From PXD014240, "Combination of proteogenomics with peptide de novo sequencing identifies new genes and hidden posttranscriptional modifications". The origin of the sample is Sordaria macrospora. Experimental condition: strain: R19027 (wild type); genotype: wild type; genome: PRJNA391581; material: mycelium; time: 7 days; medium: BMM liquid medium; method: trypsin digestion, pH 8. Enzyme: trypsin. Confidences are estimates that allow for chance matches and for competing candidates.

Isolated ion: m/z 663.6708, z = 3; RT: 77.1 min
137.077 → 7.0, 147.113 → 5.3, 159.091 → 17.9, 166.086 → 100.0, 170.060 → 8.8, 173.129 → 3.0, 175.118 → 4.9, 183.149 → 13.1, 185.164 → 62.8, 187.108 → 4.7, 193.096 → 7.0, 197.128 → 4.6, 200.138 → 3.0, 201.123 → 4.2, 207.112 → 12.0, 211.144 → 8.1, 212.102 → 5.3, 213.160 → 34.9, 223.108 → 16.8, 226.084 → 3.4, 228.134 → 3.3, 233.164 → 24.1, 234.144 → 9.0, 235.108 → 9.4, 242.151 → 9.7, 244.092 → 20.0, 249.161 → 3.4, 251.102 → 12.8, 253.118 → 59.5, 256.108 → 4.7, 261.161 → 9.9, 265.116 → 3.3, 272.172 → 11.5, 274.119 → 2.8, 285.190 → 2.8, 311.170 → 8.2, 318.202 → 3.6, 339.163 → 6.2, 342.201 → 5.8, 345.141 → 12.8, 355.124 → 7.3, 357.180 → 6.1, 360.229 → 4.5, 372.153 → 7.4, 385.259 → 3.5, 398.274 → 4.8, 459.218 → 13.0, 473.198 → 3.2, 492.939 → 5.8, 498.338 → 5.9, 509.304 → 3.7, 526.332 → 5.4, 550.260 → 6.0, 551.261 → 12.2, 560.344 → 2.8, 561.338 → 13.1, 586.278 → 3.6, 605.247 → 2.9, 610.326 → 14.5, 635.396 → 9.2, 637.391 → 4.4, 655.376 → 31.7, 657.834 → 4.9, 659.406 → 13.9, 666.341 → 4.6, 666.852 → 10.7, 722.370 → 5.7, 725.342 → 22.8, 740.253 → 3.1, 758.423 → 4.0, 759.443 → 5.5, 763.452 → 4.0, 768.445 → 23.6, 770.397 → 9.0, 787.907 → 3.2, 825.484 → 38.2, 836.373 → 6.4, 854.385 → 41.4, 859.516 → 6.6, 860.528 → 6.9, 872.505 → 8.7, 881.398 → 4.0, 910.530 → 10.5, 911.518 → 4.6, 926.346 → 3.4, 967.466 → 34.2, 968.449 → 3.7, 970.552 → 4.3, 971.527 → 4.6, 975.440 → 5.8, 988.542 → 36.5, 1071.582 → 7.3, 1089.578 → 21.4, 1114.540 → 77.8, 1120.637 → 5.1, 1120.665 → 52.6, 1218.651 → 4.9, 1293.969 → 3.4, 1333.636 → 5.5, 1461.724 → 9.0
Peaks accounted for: 166.086 is y1 | 253.118 is y2 | 285.190 is b3 | 398.274 is b4 | 526.332 is b5 | 655.376 is b6 | 825.484 is b8 | 988.542 is b9 | 1089.578 is b10 | 666.852 is b12²⁺ | 235.108 is y2-H2O | 509.304 is b5-NH3 | 971.527 is b9-NH3 | 1071.582 is b10-H2O | 657.834 is b12-H2O²⁺ | 498.338 is a5 | 345.141 is int. TQD | 372.153 is int. QDQ | 473.198 is int. TQDQ
Possible peptides:
1. KGVLQELGYTQDQIYSF (confidence 99%)
Modified residues: none; Theoretical neutral mass: 1987.9891 Da; Explained intensity: 30%; Bond coverage: 10 of 16; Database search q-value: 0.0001; Source protein: NADH-cytochrome b5 reductase (SMACR_03076, A0A8S8ZR34); Position in protein: 314-330; Species: Sordaria macrospora; Precursor neutral mass: 1987.991 Da; Stretches of unproven order: K1-V3, L7-G8, Q11-D12, Q13-Y15